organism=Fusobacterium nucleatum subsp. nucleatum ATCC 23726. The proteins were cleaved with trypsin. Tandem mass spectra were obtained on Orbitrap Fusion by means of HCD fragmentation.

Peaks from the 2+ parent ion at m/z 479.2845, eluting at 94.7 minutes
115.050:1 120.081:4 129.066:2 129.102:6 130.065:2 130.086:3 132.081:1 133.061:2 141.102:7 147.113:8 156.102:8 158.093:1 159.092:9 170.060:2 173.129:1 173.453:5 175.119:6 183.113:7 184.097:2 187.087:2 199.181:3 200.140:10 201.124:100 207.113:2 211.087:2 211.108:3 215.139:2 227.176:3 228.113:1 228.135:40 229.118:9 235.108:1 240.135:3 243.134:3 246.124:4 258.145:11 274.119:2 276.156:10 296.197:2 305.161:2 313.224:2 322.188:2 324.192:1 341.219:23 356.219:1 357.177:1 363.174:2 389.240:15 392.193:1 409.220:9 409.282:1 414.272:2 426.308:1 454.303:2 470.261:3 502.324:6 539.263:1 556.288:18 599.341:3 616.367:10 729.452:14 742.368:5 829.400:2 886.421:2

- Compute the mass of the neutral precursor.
  956.554 Da [(m/z − 1.00728) × 2].

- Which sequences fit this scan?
  DIINILEK 99%

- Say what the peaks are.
  201.124 a_2, 228.135 int. IN, 341.219 int. IIN, 389.240 y_3, 729.452 y_6, 258.145 y_2-H2O, 276.156 y_2, 616.367 y_5, 200.140 int. IN-CO, 229.118 b_2, 147.113 y_1, 502.324 y_4, 129.102 y_1-H2O, 130.086 y_1-NH3, 199.181 int. II-CO, 599.341 y_5-NH3, 470.261 int. NILE, 243.134 int. LE, 227.176 int. II, 211.108 b_2-H2O, 215.139 int. LE-CO, 454.303 int. IINI, 324.192 b_3-H2O, 356.219 int. ILE